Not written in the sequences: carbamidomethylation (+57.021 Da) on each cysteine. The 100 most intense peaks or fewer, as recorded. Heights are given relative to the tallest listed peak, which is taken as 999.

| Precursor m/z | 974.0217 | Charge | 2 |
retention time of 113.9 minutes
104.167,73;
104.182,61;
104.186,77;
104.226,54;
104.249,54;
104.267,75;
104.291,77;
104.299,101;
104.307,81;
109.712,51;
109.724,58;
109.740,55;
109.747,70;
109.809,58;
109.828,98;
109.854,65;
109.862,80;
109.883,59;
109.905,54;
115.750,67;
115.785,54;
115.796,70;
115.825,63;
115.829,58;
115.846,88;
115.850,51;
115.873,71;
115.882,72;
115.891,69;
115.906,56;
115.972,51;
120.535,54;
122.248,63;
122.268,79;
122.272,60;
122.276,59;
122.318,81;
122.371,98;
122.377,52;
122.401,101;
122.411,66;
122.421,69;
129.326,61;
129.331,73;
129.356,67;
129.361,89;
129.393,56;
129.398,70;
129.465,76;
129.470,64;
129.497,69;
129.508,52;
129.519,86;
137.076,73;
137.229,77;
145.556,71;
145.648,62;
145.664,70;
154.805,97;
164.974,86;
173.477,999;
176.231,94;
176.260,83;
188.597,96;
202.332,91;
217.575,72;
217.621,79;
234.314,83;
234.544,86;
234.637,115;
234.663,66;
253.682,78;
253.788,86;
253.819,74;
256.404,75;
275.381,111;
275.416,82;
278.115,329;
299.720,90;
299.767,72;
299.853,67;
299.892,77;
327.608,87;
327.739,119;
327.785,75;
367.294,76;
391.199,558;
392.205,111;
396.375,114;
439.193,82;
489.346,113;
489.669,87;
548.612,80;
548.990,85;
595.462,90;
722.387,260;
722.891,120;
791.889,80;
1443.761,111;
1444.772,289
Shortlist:
1. NYLLPQGLGM[Oxidation]LASQANLK 60%
Annotated peaks: 278.115: b2; 391.199: b3; 392.205: b3 M+1; 722.387: y14++; 722.891: y14++ M+1; 1443.761: y14

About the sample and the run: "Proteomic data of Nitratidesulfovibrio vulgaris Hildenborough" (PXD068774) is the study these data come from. Sample organism: Nitratidesulfovibrio vulgaris str. Hildenborough. Recorded for this sample: strain: Hildenborough DSM 644; material: whole cell pellet; treatment: no sulfamethoxazole; dose: 0 µM; medium: hydrogen, acetate, sulfate; time: day 31, late stationary phase; extract: tryptic digest of crude extract. Cleavage enzyme: trypsin. How were the spectra acquired? On Orbitrap Fusion, using HCD.